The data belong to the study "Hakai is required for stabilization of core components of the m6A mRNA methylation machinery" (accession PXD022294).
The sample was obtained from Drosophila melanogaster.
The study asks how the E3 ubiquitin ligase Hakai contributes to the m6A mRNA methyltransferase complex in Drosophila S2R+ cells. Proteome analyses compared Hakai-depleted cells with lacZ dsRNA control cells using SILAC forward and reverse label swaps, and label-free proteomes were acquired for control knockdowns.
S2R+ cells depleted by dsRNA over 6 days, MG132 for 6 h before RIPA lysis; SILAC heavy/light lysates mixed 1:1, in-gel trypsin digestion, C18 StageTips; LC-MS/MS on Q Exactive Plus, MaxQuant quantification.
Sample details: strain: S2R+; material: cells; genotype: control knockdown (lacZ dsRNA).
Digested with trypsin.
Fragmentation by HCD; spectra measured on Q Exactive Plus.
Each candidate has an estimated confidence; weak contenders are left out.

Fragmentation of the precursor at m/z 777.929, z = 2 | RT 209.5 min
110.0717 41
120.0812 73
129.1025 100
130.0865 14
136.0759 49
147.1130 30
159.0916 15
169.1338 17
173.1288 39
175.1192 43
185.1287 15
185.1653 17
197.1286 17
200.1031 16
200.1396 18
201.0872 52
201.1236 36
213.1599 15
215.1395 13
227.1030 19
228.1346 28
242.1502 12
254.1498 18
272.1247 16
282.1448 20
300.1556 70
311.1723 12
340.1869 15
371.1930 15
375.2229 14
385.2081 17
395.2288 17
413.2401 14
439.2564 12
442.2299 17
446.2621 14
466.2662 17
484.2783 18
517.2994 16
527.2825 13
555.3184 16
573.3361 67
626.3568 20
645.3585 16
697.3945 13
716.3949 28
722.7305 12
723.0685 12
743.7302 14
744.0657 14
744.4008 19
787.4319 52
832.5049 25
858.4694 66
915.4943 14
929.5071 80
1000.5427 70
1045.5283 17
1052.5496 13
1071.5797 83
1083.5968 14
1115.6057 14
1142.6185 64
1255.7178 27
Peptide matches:
#1 EAVLAAAAAAAQAALDK (confidence 0.99)
Calculated monoisotopic mass: 1553.8413 Da; Intensity explained: 55%; Bonds covered: 14 of 16; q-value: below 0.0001; Source protein: Putative ATP-dependent RNA helicase DHX57 (Dmel\CG1582, Q9VZ55); Location: 227-243; Protein's organism: Drosophila melanogaster; Order not shown by the fragments: E1-A2, L15-D16
Interpreted peaks:
- y1-H2O, 129.1025
- y1-NH3, 130.0865
- y1, 147.1130
- int(LA), 185.1287
- int(VL-CO), 185.1653
- int(AQ), 200.1031
- b2, 201.0872
- int(VL), 213.1599
- b3-H2O, 282.1448
- b3, 300.1556
- int(AALD), 371.1930
- y3, 375.2229
- b4-H2O, 395.2288
- b4, 413.2401
- y4, 446.2621
- b5-H2O, 466.2662
- b5, 484.2783
- y5, 517.2994
- b6, 555.3184
- b7, 626.3568
- y6, 645.3585
- b8, 697.3945
- y7, 716.3949
- y8, 787.4319
- y9, 858.4694
- y10, 929.5071
- y11, 1000.5427
- y12, 1071.5797
- y13, 1142.6185